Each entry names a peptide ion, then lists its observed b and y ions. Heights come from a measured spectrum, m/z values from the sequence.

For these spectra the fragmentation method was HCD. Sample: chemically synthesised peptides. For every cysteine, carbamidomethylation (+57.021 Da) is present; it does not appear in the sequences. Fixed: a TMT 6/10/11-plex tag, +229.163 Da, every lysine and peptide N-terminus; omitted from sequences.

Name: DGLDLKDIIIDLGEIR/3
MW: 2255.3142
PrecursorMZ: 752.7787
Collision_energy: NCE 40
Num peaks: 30
175.119 460 y1
288.203 280 y2
345.197 190 b1
402.219 100 b2
417.246 10 y3
474.267 70 y4
515.303 80 b3
550.839 100 b6^2
587.351 979 y5
608.353 999 b7^2
630.330 559 b4
664.895 350 b8^2
702.378 120 y6
721.437 260 b9^2
743.414 80 b5
757.461 40 y11^2
777.979 90 b10^2
814.003 260 y12^2
815.462 140 y7
835.492 519 b11^2
871.517 80 y13^2
892.034 40 b12^2
920.545 70 b13^2
928.059 10 y14^2
928.546 150 y8
956.569 120 y15^2
985.067 70 b14^2
1041.630 390 y9
1156.657 130 y10
1215.698 30 b7

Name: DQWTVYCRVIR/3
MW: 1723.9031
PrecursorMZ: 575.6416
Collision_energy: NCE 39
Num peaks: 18
175.119 999 y1
288.203 86 y2
345.197 387 b1
352.205 54 y5^2
387.271 118 y3
433.737 86 y6^2
473.256 559 b2
483.271 64 y7^2
533.795 97 y8^2
626.835 118 y9^2
659.335 354 b3
669.827 322 b8^2
690.864 569 y10^2
719.361 183 b9^2
760.383 365 b4
775.903 172 b10^2
859.451 172 b5
866.466 43 y6

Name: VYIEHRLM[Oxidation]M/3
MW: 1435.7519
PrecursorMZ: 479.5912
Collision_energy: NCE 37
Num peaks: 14
150.058 50 y1
297.094 20 y2
329.239 519 b1
352.173 30 y5^2
436.247 40 b5^2
492.302 999 b2
514.298 240 b6^2
566.279 50 y4
570.840 60 b7^2
605.386 290 b3
703.338 120 y5
734.429 230 b4
832.380 80 y6
871.488 40 b5

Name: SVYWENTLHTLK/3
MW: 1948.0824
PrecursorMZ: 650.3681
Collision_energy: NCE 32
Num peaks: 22
317.202 50 b1
364.237 549 y4^2
376.276 699 y1
416.271 100 b2
420.779 50 y5^2
471.303 40 y6^2
489.360 599 y2
528.324 80 y7^2
579.334 270 b3
590.407 999 y3
592.845 30 y8^2
680.348 240 b9^2
727.466 709 y4
730.872 160 b10^2
765.413 280 b4
767.417 60 y10^2
840.550 100 y5
894.456 330 b5
1008.499 190 b6
1055.641 40 y7
1109.547 310 b7
1222.631 280 b8

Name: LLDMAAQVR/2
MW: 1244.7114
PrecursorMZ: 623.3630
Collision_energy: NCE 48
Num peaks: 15
175.119 649 y1
274.187 110 y2
343.254 400 b1
402.246 40 y3
456.338 130 b2
473.283 50 y4
544.320 50 y5
571.365 999 b3
675.361 320 y6
702.406 350 b4
773.443 250 b5
790.388 50 y7
844.480 60 b6
903.472 40 y8
972.539 10 b7

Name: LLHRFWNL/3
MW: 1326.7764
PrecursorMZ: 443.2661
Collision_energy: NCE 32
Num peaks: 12
132.102 190 y1
246.145 40 y2
297.202 30 b3^2
343.254 220 b1
375.253 360 b4^2
448.787 230 b5^2
456.338 230 b2
541.827 390 b6^2
593.397 40 b3
598.848 999 b7^2
735.394 50 y5
872.453 20 y6

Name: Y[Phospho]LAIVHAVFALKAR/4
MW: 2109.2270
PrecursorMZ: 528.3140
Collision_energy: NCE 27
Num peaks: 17
175.119 50 y1
414.594 859 y9^3
447.617 440 y10^3
467.805 130 y6^2
485.312 140 y11^3
503.770 380 b6^2
517.340 480 y7^2
539.288 200 b7^2
552.858 999 y8^2
588.823 80 b8^2
621.388 779 y9^2
646.046 90 b13^3
657.321 260 b3
662.357 40 b9^2
670.922 150 y10^2
770.405 460 b4
869.474 280 b5